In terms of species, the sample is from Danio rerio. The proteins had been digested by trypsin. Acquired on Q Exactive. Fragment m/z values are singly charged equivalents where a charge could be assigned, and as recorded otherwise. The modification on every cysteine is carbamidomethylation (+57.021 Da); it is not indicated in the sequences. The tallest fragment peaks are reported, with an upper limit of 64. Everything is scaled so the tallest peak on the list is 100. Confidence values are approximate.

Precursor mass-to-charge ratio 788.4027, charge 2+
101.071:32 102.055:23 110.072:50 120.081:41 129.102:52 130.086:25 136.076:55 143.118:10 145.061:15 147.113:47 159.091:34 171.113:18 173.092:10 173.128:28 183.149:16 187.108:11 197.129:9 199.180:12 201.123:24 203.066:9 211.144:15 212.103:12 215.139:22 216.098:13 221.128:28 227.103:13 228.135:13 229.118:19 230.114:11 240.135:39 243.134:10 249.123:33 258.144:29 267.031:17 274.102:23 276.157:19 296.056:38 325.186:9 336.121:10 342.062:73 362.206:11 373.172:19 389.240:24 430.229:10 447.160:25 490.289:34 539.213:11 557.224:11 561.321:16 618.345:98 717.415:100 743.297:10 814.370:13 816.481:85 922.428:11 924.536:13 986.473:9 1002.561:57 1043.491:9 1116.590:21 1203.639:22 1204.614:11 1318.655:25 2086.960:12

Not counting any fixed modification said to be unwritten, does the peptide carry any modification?
None to report.

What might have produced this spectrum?
GSLDSNWVVGATLEK
Conf.: very strong

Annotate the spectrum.
mz,ion
147.113,y1
276.157,y2
389.240,y3
490.289,y4
561.321,y5
618.345,y6
717.415,y7
816.481,y8
1002.561,y9
1203.639,y11
1318.655,y12
145.061,b2
258.144,b3
373.172,b4
129.102,y1-18
130.086,y1-17
240.135,b3-18
557.224,b6-17
743.297,b7-17
173.092,int. AT
173.128,int. SL-28
197.129,int. TL-18
201.123,int. SL
203.066,int. DS
212.103,int. GAT-18
215.139,int. TL
228.135,int. VGA
229.118,int. LD
230.114,int. GAT
243.134,int. LE
102.055,Imm-E
159.091,Imm-W

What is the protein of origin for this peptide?
Mitochondrial import receptor subunit TOM40 homolog isoform X1 (tomm40, A0A8M6Z1R1), residues 315 to 329.

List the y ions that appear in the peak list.
y1, y2, y3, y4, y5, y6, y7, y8, y9, y11 and y12.